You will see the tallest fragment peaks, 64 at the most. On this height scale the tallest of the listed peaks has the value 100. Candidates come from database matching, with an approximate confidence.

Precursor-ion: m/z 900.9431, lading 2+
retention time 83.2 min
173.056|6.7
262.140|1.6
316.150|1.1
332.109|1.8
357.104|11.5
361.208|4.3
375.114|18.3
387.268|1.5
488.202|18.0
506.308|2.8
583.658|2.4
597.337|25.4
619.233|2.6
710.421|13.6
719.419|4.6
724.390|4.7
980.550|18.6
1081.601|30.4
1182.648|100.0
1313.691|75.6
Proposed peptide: [Carbamyl]-ESDIMTTNGVIHVVDK - 85%
Molecular formula: C75H125N21O28S | Theoretical neutral mass: 1799.8724 Da | Matched intensity: 95% | Bond coverage: 10 of 15
Annotated peaks:
| m/z | ion |
|---|---|
| 173.056 | b(1) |
| 262.140 | y(2) |
| 316.150 | SDI internal |
| 357.104 | b(3)-18 |
| 361.208 | y(3) |
| 375.114 | b(3) |
| 488.202 | b(4) |
| 597.337 | y(5) |
| 619.233 | b(5) |
| 710.421 | y(6) |
| 980.550 | y(9) |
| 1081.601 | y(10) |
| 1182.648 | y(11) |
| 1313.691 | y(12) |

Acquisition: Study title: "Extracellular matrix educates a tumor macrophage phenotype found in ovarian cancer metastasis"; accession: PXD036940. Biological source: Homo sapiens. The peptides result from digestion with trypsin. Acquired on Q Exactive.